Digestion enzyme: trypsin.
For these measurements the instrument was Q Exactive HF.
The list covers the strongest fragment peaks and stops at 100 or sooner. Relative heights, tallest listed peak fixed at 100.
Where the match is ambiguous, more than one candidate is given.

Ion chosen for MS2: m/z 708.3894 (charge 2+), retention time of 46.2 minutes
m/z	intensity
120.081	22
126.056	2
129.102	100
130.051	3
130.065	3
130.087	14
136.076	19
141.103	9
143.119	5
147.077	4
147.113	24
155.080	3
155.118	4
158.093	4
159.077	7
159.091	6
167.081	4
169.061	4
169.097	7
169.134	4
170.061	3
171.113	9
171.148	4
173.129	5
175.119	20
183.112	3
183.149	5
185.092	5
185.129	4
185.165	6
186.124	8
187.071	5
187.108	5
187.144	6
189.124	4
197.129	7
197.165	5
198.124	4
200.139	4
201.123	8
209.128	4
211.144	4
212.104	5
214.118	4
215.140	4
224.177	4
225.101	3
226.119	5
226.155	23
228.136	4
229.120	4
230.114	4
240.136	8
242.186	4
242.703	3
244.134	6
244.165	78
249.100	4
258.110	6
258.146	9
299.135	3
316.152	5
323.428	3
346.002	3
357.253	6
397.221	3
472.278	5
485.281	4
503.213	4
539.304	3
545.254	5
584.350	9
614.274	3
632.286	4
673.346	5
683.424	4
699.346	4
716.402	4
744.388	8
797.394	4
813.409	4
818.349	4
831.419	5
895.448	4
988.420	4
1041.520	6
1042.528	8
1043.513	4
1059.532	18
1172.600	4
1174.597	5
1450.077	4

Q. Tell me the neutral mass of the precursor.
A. A neutral mass of 1414.764 Da follows from (m/z − 1.00728) × 2.

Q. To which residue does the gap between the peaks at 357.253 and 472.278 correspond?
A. The separation is 115.025, consistent with aspartate (D) at residue mass 115.027.

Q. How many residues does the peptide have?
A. 14 residues.

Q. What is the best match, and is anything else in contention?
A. KLDASSAASLDIPK
Probability: 99%

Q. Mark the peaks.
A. 129.102 (y1-H2O), 244.165 (y2), 147.113 (y1), 226.155 (y2-H2O), 1059.532 (b11), 130.087 (y1-NH3), 744.388 (b8), 1041.520 (b11-H2O), 357.253 (y3), 673.346 (b7), 212.104 (int(SAA-H2O)), 831.419 (b9), 1174.597 (y12), 472.278 (y4), 316.152 (int(SLD)), 224.177 (b2-H2O), 242.186 (b2), 230.114 (int(SAA)), 813.409 (b9-H2O)

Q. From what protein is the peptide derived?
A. Transaldolase (NFIA_078100, A1DER3, Neosartorya fischeri), residues 263 to 276.

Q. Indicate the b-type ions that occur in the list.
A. b2, b7, b8, b9 and b11.

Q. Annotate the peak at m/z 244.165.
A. The peak at m/z 244.165 is y2: the last 2 residues (PK), charge 1+.